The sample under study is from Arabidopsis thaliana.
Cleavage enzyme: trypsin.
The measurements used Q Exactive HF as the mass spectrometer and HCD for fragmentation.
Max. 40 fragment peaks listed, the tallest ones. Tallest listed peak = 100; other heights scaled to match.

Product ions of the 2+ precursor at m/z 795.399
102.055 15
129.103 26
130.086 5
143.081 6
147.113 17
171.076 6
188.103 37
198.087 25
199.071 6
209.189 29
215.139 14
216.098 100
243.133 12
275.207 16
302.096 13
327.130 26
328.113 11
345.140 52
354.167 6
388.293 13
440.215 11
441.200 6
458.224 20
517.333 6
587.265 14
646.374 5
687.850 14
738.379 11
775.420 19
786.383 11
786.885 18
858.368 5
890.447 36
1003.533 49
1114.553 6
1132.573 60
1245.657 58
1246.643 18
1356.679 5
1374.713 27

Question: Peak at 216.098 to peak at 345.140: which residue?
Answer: A difference of 129.042 is observed; it matches glutamate (E), residue mass 129.043.

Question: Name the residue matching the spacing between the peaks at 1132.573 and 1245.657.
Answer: The interval measures 113.084 and matches leucine or isoleucine (L/I), residue mass 113.084.

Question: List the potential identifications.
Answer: NTELELDEEELKK
Confidence: very strong

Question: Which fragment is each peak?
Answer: E immonium at 102.055; y1-H2O at 129.103; y1-NH3 at 130.086; y1 at 147.113; a2 at 188.103; b2-H2O at 198.087; b2-NH3 at 199.071; internal EL-CO at 215.139; b2 at 216.098; internal EL at 243.133; y2 at 275.207; b3-H2O at 327.130; b3-NH3 at 328.113; b3 at 345.140; y3 at 388.293; b4-H2O at 440.215; b4-NH3 at 441.200; b4 at 458.224; y4 at 517.333; b5 at 587.265; y5 at 646.374; y11 2+ at 687.850; y12 2+ at 738.379; y6 at 775.420; p-H2O 2+ at 786.383; p-NH3 2+ at 786.885; y7 at 890.447; y8 at 1003.533; y9-H2O at 1114.553; y9 at 1132.573; y10 at 1245.657; y11-H2O at 1356.679; y11 at 1374.713